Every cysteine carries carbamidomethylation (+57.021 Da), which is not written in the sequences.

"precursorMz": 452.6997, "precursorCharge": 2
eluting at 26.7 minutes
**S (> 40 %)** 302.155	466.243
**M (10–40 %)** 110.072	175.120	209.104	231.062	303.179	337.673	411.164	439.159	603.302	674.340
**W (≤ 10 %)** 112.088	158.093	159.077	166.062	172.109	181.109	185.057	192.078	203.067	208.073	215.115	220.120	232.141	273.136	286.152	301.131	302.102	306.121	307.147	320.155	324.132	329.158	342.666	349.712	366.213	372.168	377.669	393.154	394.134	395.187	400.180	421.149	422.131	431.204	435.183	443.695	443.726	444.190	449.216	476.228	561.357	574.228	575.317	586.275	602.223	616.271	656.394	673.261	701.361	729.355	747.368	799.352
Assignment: DDAHYAGR, 99%
Modifications: none | Formula: C37H53N13O14 | Monoisotopic mass: 903.3835 Da | Mass error: +1.5 ppm | Bonds covered: 7 of 7 | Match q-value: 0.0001 | Organism: Rhizobium etli | Order not fixed by the main ion series: none
Fragment matches: 175.120 is y1; 232.141 is y2; 303.179 is y3; 466.243 is y4; 603.302 is y5; 302.155 is y5^2+; 674.340 is y6; 337.673 is y6^2+; 395.187 is y7^2+; 231.062 is b2; 302.102 is b3; 439.159 is b4; 602.223 is b5; 673.261 is b6; 158.093 is y1-17; 215.115 is y2-17; 286.152 is y3-17; 449.216 is y4-17; 586.275 is y5-17; 329.158 is y6-17^2+; 421.149 is b4-18; 203.067 is a2; 411.164 is a4; 574.228 is a5; 443.695 is parent-18^2+; 444.190 is parent-17^2+; 181.109 is int(AH-28); 209.104 is int(AH); 273.136 is int(HY-28); 301.131 is int(HY); 324.132 is int(DAH); 372.168 is int(AHY); 110.072 is H immonium; 112.088 is R-17 immonium

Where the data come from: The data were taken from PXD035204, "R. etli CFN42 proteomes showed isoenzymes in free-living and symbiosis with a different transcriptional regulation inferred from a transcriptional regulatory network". The origin of the sample is Rhizobium etli CFN 42. Sample conditions: strain: CFN42; material: free-living cells; setting: free-living culture; time: 6 h growth; medium: minimal medium with ammonium chloride and succinate. The protease used was trypsin. Run on LTQ, fragmented with HCD.